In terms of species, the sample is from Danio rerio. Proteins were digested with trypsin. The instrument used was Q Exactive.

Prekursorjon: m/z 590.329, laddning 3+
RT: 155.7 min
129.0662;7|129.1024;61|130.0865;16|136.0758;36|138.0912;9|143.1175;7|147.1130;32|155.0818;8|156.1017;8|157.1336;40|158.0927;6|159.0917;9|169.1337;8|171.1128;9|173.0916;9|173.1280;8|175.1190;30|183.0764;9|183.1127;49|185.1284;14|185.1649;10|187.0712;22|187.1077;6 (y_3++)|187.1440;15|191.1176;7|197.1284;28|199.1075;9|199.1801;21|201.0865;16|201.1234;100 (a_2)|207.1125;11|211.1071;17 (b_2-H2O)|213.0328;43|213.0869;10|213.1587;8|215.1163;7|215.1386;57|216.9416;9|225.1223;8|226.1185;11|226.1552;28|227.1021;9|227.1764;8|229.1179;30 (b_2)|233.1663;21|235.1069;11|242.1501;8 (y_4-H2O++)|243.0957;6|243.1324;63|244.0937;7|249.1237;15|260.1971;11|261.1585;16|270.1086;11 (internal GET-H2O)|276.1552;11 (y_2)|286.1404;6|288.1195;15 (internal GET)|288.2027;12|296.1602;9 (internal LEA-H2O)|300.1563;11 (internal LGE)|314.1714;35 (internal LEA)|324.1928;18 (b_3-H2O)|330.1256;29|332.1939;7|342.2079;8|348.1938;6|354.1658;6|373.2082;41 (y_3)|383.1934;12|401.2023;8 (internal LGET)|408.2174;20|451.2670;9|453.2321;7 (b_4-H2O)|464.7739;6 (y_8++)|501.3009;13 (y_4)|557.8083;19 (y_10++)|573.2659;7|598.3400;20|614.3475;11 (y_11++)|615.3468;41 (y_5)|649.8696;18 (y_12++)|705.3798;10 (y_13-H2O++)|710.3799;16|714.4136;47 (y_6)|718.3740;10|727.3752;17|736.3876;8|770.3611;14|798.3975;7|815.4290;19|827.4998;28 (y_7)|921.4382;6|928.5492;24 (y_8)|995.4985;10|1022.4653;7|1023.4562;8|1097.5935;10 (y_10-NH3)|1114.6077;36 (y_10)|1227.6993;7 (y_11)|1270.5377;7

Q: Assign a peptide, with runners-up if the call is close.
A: EVLEALGETLVNKPKE
Confidence: 99%

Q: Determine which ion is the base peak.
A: The annotation at m/z 201.1234 is a_2, which stands for the first 2 residues (EV), charge 1+, minus CO.